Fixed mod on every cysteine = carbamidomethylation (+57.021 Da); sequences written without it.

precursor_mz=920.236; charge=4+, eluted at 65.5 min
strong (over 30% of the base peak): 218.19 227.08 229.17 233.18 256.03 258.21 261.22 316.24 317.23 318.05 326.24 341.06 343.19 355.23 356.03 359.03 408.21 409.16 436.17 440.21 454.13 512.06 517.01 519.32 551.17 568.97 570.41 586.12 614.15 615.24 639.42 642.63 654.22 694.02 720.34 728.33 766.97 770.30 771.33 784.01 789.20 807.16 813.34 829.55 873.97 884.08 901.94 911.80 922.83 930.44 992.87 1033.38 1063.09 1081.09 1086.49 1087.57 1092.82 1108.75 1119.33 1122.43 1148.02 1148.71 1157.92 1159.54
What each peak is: b3+ (408.21), y9+ (930.44), y11+ (1086.49), a2+ (233.18), y6+ (614.15), y7+ (728.33), b5+ (654.22), y3+ (317.23), y2+ (218.19), b20++ (1148.02), b19++ (1119.33), y8+ (829.55), b18++ (1063.09)
Putative peptide: M[Oxidation]LFFVDTANIDEIREANELGILAGVTTNPSLVAK (0.90)
PTMs: oxidation on M1 | Calculated mass: 3676.9022 Da | Matched intensity: 25% | Backbone bonds with an ion: 12 of 33 | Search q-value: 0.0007 | From protein: Transaldolase (tal, P19669) | Position in protein: 1-34 | Observed mass: 3676.915 Da

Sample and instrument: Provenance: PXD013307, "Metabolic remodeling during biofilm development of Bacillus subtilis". The sample comes from Bacillus subtilis subsp. subtilis NCIB 3610 = ATCC 6051 = DSM 10. Sample details: strain: NCIB 3610; material: pellicle biofilm cells; time: 32 h. Enzymatic digestion was performed using trypsin. Fragmentation was done with HCD. Fragment masses are of low resolution, good to about 0.5 m/z.